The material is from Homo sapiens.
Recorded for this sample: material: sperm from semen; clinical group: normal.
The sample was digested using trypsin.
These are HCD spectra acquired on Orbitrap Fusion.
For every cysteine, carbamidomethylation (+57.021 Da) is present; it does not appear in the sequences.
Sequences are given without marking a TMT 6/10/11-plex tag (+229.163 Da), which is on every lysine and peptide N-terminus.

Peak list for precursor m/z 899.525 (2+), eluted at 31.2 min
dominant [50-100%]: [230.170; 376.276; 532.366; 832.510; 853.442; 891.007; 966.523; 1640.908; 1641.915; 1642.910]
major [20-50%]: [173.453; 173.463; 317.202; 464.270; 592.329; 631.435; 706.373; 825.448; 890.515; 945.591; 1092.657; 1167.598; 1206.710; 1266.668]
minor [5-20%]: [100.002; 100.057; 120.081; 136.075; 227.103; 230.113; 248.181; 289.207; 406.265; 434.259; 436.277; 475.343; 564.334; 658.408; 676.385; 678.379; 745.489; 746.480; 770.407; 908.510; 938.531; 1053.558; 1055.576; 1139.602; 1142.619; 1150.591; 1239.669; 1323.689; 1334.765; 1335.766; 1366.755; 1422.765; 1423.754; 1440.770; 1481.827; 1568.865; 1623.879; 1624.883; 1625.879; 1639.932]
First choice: SFQNFISNVGVK, probability 90%
Mods: only the fixed ones
Theoretical neutral mass: 1797.0191 Da
Matched intensity: 65%
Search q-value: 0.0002
Organism: Homo sapiens
Neutral mass: 1797.035 Da
Order taken from the database: none
Peak annotations:
376.28  y1
475.34  y2
532.37  y3
631.44  y4
832.51  y6
945.59  y7
1092.66  y8
1206.71  y9
1334.77  y10
1481.83  y11
317.20  b1
464.27  b2
592.33  b3
706.37  b4
853.44  b5
966.52  b6
1053.56  b7
1167.60  b8
1266.67  b9
1323.69  b10
1422.77  b11
289.21  a1
436.28  a2
564.33  a3
678.38  a4
825.45  a5
938.53  a6
1139.60  a8
890.52  parent-H2O 2+
891.01  parent-NH3 2+
120.08  imm. F
230.17  cleaved tag
1335.77  y10 isotope
Another precursor seems to contribute: GFPTIYFSPANK [z=2] - b2 434.26, y4 658.41, b6 908.51, b7 1055.58, b9 1239.67, y10 1366.76